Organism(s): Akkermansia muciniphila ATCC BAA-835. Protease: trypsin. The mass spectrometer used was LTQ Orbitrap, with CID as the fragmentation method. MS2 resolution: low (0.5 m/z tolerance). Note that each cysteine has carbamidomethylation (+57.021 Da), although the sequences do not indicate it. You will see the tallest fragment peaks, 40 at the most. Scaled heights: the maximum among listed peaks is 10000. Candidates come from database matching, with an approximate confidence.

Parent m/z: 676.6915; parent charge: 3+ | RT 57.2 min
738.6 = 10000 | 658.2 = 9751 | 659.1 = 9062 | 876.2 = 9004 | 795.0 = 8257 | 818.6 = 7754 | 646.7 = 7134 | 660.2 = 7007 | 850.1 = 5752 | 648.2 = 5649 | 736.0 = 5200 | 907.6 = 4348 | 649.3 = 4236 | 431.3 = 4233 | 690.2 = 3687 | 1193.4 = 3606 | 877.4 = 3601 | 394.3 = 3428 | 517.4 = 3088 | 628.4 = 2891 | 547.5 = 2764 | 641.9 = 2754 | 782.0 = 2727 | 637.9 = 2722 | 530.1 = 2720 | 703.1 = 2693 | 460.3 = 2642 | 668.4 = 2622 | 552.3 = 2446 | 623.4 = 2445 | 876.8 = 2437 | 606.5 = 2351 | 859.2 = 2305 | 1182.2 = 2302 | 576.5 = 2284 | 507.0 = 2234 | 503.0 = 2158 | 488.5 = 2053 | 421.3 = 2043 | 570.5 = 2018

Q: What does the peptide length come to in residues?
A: The peptide has 17 residues.

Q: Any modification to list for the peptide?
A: No modifications to list.

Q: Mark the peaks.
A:
| m/z | ion |
|---|---|
| 552.3 | y4 |
| 736.0 | y6 |
| 690.2 | y12^2+ |
| 876.2 | y15^2+ |
| 850.1 | b7 |
| 1193.4 | b10 |
| 646.7 | b11^2+ |
| 703.1 | b12^2+ |
| 795.0 | b14^2+ |
| 877.4 | b15^2+ |
| 738.6 | b13^2+ or y13^2+ |

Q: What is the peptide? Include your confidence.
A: LYFEPVTVEDVLAIYEK
How sure: near certain

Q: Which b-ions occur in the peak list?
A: b7, b10, b11, b12, b14 and b15.

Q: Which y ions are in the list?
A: y4, y6, y12 and y15.

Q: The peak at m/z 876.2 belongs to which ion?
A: m/z 876.2, ion y15^2+, the last 15 residues (FEPVTVEDVLAIYEK), charge 2+.